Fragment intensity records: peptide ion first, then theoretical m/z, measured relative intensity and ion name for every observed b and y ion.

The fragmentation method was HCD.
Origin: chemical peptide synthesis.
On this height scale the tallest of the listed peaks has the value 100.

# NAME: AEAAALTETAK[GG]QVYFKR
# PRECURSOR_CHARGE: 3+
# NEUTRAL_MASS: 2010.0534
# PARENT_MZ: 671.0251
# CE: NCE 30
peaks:
picco 1484.79 int. 8 y11
picco 1383.74 int. 9 y10
picco 1254.70 int. 17 y9
picco 1153.65 int. 14 y8
picco 1082.61 int. 19 y7
picco 970.52 int. 5 y16²⁺
picco 905.99 int. 87 y15²⁺
picco 870.48 int. 53 y14²⁺
picco 840.47 int. 29 y6
picco 834.96 int. 75 y13²⁺
picco 799.44 int. 64 y12²⁺
picco 742.90 int. 88 y11²⁺
picco 712.41 int. 18 y5
picco 692.37 int. 22 y10²⁺
picco 627.85 int. 24 y9²⁺
picco 613.35 int. 27 y4
picco 577.33 int. 9 y8²⁺
picco 541.81 int. 4 y7²⁺
picco 527.28 int. 3 b6
picco 450.28 int. 16 y3
picco 414.20 int. 9 b5
picco 343.16 int. 17 b4
picco 303.21 int. 8 y2
picco 272.12 int. 58 b3
picco 201.09 int. 100 b2
picco 175.12 int. 16 y1
//

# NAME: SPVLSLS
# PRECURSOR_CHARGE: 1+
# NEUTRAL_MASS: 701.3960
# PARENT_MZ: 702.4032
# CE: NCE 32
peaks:
picco 615.37 int. 3 y6
picco 597.36 int. 4 b6
picco 484.28 int. 26 b5
picco 419.25 int. 5 y4
picco 397.24 int. 40 b4
picco 284.16 int. 100 b3
picco 219.13 int. 10 y2
picco 185.09 int. 18 b2
//

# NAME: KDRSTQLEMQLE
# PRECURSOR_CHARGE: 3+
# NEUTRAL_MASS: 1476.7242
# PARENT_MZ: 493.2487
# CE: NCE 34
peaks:
picco 1217.59 int. 2 b10
picco 1089.54 int. 6 b9
picco 958.50 int. 12 b8
picco 829.45 int. 6 b7
picco 716.37 int. 7 b6
picco 665.84 int. 3 b11²⁺
picco 609.30 int. 26 b10²⁺
picco 588.31 int. 2 b5
picco 545.27 int. 39 b9²⁺
picco 487.26 int. 3 b4
picco 479.75 int. 54 b8²⁺
picco 415.23 int. 12 b7²⁺
picco 400.23 int. 1 b3
picco 358.69 int. 3 b6²⁺
picco 261.14 int. 26 y2
picco 244.13 int. 2 b2
picco 148.06 int. 100 y1
//